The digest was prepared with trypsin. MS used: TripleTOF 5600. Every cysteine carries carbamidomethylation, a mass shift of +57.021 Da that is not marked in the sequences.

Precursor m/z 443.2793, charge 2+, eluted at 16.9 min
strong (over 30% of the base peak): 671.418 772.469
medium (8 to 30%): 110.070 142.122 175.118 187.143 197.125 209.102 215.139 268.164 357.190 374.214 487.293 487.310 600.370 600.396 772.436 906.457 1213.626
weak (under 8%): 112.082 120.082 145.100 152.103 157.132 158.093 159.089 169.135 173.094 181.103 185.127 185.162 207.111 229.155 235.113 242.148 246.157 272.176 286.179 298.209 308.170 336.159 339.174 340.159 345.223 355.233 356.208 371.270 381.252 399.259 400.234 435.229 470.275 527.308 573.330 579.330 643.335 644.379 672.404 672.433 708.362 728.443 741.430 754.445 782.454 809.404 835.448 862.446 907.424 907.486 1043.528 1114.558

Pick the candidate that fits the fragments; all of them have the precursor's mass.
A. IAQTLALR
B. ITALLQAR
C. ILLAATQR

ITALLQAR, candidate B.

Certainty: 99%
Explained peaks:
m/z 145.100: int(TA-CO)
m/z 157.132: int(AL-CO)
m/z 158.093: y1-NH3
m/z 173.094: int(TA)
m/z 175.118: y1
m/z 185.127: int(AL)
m/z 187.143: a2
m/z 197.125: b2-H2O
m/z 215.139: b2
m/z 242.148: int(LQ)
m/z 246.157: y2
m/z 268.164: b3-H2O
m/z 286.179: b3
m/z 298.209: int(ALL)
m/z 355.233: int(LLQ)
m/z 356.208: y3-H2O
m/z 357.190: y3-NH3
m/z 371.270: a4
m/z 374.214: y3
m/z 381.252: b4-H2O
m/z 399.259: b4
m/z 470.275: y4-NH3
m/z 487.293: y4
m/z 600.370: y5
m/z 671.418: y6
m/z 672.433: y6 M+1
m/z 754.445: y7-H2O
m/z 772.469: y7
Apparently also in the isolation window: LVAHPTESFGLR, charge 3, m/z 442.91; its peaks: y3 345.223, y5 579.330, y6 708.362, y7 809.404, y8 906.457, y9 1043.528, y10 1114.558, y11 1213.626